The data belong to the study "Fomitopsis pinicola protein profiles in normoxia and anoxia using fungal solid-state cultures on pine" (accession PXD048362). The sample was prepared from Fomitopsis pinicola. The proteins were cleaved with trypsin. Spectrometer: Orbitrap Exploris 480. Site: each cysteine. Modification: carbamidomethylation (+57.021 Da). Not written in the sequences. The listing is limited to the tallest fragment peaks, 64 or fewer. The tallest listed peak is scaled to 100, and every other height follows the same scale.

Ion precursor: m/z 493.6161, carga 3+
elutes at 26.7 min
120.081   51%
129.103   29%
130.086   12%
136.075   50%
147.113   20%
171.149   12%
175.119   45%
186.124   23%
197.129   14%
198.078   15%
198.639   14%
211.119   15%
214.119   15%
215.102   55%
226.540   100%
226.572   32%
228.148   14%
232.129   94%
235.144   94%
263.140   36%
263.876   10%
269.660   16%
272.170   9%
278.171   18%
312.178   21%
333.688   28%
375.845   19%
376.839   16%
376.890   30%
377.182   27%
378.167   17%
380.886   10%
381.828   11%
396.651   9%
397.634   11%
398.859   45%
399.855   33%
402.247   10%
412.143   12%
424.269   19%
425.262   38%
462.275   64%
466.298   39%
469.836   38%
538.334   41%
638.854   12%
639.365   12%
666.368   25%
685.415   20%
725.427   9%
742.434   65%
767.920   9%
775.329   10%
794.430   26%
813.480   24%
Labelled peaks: y1 +R = 175.119, y2 +H = 312.178, y3 +I = 425.262, y5 +FL = 685.415, y6 +G = 742.434, y7 +A = 813.480, b2 +AR = 228.148, b4 +PV = 424.269, b5^2 +N = 269.660, b6 +Q = 666.368, b6^2 = 333.688, b8 +AG = 794.430, b2-NH3 = 211.119, immonium F = 120.081
Match: ARPVNQAGFLIHR 0.99
Modifications: none
Mass error: -0.1 ppm
Bond coverage: 9 of 12
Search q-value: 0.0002
Order not shown by the fragments: A1-R2, P3-V4, F9-L10